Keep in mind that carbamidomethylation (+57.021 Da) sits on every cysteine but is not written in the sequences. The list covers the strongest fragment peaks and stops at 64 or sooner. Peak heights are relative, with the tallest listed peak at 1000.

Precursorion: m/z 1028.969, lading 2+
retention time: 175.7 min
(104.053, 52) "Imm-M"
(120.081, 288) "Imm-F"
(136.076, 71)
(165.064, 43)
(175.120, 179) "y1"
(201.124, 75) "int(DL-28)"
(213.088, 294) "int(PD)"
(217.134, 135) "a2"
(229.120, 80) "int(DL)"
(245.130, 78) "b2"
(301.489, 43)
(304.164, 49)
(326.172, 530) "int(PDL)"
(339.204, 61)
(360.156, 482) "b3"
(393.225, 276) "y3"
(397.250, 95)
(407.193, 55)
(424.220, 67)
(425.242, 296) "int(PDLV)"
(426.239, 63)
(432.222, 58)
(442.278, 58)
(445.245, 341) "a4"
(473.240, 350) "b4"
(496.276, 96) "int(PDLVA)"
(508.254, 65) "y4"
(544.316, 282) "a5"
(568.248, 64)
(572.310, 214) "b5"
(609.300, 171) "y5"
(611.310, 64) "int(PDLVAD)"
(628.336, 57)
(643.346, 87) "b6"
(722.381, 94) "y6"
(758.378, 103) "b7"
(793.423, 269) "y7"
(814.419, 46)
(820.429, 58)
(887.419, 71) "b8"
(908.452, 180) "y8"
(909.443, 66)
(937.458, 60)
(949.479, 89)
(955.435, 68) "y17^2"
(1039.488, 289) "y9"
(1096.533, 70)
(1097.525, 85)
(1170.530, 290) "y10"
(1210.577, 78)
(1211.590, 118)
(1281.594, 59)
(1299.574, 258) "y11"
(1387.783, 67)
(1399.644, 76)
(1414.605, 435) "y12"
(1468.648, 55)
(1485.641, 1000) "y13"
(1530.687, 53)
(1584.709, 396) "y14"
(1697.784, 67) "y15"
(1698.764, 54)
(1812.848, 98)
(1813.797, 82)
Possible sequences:
* FPDLVADEMMDAITDFAR | 0.99
PTMs: none
Chemical formula: C90H137N21O30S2
Share of listed intensity explained: 80%
Bonds covered: 16 of 17
From protein: Poly [ADP-ribose] polymerase (A0A8V0ZUP5)
Residues the ladder does not order: F16-A17

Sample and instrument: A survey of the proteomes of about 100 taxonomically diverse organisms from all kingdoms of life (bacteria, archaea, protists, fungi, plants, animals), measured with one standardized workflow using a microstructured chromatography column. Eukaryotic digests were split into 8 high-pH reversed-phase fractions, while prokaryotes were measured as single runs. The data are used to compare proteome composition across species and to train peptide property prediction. Experimental condition: organism: Gallus gallus; fraction: high-pH fraction 7. Cleavage enzyme: trypsin. Measured on Q Exactive (HCD).